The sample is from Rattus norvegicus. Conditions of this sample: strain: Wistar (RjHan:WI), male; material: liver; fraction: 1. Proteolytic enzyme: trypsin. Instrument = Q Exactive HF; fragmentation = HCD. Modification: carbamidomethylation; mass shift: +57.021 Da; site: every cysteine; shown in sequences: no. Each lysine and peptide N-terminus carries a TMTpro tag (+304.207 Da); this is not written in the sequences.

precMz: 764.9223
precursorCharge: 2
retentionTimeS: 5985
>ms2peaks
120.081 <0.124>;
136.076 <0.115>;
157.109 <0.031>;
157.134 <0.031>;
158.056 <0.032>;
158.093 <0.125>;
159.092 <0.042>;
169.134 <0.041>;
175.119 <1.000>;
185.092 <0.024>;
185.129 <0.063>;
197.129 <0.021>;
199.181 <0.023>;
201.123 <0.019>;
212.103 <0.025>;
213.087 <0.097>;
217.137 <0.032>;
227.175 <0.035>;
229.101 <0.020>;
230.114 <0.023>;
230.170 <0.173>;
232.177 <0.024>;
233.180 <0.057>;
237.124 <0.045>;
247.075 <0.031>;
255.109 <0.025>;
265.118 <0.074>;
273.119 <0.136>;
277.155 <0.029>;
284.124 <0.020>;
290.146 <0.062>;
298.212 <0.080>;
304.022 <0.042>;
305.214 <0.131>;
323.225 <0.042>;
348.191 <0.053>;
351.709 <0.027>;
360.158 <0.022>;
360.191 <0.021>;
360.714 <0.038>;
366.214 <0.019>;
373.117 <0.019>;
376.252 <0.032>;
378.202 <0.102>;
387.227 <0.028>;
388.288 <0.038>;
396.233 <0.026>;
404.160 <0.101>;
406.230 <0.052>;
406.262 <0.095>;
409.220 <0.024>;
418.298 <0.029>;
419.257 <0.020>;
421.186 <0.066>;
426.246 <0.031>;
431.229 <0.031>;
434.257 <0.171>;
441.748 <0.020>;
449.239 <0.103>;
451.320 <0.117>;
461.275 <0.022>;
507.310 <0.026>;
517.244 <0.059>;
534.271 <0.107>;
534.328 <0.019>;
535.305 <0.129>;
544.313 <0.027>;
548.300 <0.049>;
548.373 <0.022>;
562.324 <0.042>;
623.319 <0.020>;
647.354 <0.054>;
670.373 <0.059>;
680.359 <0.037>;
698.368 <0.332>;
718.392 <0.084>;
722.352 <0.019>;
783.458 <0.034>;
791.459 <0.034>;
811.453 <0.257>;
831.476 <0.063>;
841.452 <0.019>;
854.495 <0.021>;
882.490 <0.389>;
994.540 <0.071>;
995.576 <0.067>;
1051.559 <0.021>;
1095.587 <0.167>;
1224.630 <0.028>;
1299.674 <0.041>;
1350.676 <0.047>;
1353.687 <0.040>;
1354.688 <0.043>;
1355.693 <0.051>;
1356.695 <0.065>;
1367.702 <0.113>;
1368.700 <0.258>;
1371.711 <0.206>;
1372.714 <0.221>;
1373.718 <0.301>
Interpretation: ETYLAILMDR
Confidence in the match: very high
Next best: none
Modified residues: only the fixed ones
Chemical formula: C62[13C]7H114N14[15N]2O20S
Monoisotopic mass: 1527.8292 Da
Matched intensity: 61%
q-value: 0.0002
Stretches of unproven order: none
Fragment annotation: 175.119 y1 +R; 290.146 y2 +D; 421.186 y3 +M; 534.271 y4 +L; 647.354 y5 +I; 718.392 y6 +A; 831.476 y7 +L; 994.540 y8 +Y; 1095.587 y9 +T; 548.300 y9^2; 434.257 b1 +E; 535.305 b2 +T; 698.368 b3 +Y; 811.453 b4 +L; 882.490 b5 +A; 995.576 b6 +I; 157.109 y1-18; 158.093 y1-17; 273.119 y2-17; 404.160 y3-17; 517.244 y4-17; 680.359 b3-18; 406.262 a1; 507.310 a2; 670.373 a3; 783.458 a4; 854.495 a5; 157.134 LA-28 internal; 185.129 LA internal; 199.181 IL-28 internal; 227.175 IL internal; 237.124 TY-28 internal; 247.075 MD internal; 265.118 TY internal; 277.155 YL internal; 298.212 LAI internal; 348.191 YLA internal; 360.158 LMD internal; 360.191 TYL-18 internal; 378.202 TYL internal; 449.239 TYLA internal; 461.275 YLAI internal; 136.076 immonium Y; 305.214 cleaved tag